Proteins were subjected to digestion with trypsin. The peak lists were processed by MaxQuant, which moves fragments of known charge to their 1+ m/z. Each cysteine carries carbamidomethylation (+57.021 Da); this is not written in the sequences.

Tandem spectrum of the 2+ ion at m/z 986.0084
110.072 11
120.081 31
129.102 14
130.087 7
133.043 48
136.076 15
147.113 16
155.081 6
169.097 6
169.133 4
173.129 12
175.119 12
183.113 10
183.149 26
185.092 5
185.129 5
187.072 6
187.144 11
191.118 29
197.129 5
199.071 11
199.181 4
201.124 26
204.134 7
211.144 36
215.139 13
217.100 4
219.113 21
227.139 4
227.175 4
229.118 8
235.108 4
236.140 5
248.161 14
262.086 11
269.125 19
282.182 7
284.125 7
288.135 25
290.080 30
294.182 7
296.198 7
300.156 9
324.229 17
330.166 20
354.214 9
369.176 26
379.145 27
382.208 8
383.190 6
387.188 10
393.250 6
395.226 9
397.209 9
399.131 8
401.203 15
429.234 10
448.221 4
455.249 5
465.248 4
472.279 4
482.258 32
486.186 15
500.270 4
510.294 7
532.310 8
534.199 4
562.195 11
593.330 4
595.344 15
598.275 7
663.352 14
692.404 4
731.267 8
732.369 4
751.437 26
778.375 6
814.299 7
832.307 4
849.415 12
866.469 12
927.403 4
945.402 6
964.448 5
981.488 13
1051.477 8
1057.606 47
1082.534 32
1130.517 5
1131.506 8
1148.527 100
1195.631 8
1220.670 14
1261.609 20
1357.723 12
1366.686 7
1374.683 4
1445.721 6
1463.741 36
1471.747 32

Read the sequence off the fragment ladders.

At charge 2+, a precursor m/z of 986.0084 gives a neutral mass of 1970.002 Da.

y ions read from the C-terminal end; the starting point is water plus a proton (19.018):
y1 147.113: +128.095 = K
y2 204.134: +57.021 = G
y? 532.310: +328.176 = an open gap
y? 663.352: +131.042 = M
y? 778.375: +115.023 = D
y? 849.415: +71.040 = A
y? 964.448: +115.033 = D
y? 1051.477: +87.029 = S
y? 1148.527: +97.050 = P
y? 1261.609: +113.082 = L/I
y? 1374.683: +113.074 = L/I
y? 1471.747: +97.064 = P
Step from the final y ion to the whole peptide (MH+): 499.26 = an open gap

b series from the N-terminal end, starting value H+ (1.007):
b2 201.124: +200.117 = a gap that fits L/I + S, or T + V (order open)
b4 429.234: +228.110 = a gap that fits D + L/I, or E + V, or M + P (order open)
b5 500.270: +71.036 = A

These singly charged ions give only part of the sequence: (200.117 Da)(228.110 Da)APLLPSDADM(328.176 Da)GK. Read L as L or I.

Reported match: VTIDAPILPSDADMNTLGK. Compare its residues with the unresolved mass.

The gap of 200.117 is VT, calculated 200.116.
The gap of 228.110 is ID, calculated 228.111.
The gap of 328.176 is NTL, calculated 328.175.
Peptide mass: 1970.003 Da (calculated).

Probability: 99%
Marked peaks:
y1-H2O 129.102
y1-NH3 130.087
y1 147.113
a2 173.129
b2-H2O 183.113
b2 201.124
y2 204.134
internal-API 282.182
internal-DAP 284.125
b3-H2O 296.198
internal-IDA 300.156
internal-PIL 324.229
internal-TID 330.166
internal-IDAP 397.209
internal-TIDA 401.203
b4 429.234
a5 472.279
b5-H2O 482.258
internal-PSDAD 486.186
b5 500.270
y5 532.310
y6 663.352
b7-H2O 692.404
y7 778.375
y8 849.415
y9 964.448
y10 1051.477
y11-H2O 1130.517
y11-NH3 1131.506
y11 1148.527
y12 1261.609
y13 1374.683
y14 1471.747